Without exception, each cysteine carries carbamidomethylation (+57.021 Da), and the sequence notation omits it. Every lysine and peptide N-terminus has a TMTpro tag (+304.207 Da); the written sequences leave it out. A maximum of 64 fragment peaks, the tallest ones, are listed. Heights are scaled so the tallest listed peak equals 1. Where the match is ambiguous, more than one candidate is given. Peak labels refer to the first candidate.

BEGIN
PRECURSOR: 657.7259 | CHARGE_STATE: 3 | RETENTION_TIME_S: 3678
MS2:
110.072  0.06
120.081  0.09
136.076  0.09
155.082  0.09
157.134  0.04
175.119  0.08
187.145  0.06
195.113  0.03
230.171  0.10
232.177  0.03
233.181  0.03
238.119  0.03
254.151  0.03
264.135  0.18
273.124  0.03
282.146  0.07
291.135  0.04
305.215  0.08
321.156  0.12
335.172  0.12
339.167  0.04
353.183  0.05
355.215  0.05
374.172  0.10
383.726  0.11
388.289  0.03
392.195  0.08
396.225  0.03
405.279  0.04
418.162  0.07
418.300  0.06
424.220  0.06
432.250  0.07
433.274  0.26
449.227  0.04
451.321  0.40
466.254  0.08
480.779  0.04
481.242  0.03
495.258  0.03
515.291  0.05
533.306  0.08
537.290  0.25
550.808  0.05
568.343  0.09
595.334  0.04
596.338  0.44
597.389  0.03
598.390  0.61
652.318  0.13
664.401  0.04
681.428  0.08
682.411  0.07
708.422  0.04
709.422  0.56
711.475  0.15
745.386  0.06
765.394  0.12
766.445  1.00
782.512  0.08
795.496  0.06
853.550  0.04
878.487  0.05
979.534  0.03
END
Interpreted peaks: 451.321 = y1 +K; 598.390 = y2 +F; 711.475 = y3 +I; 782.512 = y4 +A; 853.550 = y5 +A; 433.274 = b1 +Q; 596.338 = b2 +Y; 709.422 = b3 +I; 766.445 = b4 +G; 405.279 = a1; 568.343 = a2; 681.428 = a3; 155.082 = internal-GP; 195.113 = internal-PP; 264.135 = internal-PPS-H2O; 282.146 = internal-PPS; 339.167 = internal-GPPS; 353.183 = internal-PPSA; 424.220 = internal-PPSAA; 495.258 = internal-PPSAAA; 120.081 = imm(F); 136.076 = imm(Y); 305.215 = intact tag
Call: QYIGPPSAAAIFK
Estimated probability: 99%
Modifications: only the fixed ones
Molecular formula: C81[13C]14H149N17[15N]4O23
Calculated mass: 1970.1486 Da
Precursor mass error: +3.7 ppm
Source protein: Pachytene checkpoint protein 2 homolog (TRIP13, Q15645)
Protein positions: 317-329
Taxon: Homo sapiens
Observed mass: 1970.156 Da
Order not fixed by the main ion series: P5-A8

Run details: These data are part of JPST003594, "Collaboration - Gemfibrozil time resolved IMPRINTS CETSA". The sample analysed here came from Homo sapiens. PC3 cells treated with gemfibrozil or DMSO, heat-challenged at several temperatures, soluble proteins digested, TMT16 labelled and pooled per temperature, fractionated offline, analysed on a Q Exactive. Sample details: strain: PC3; fraction: 18. The enzyme used for digestion was trypsin. Measured on Q Exactive (HCD).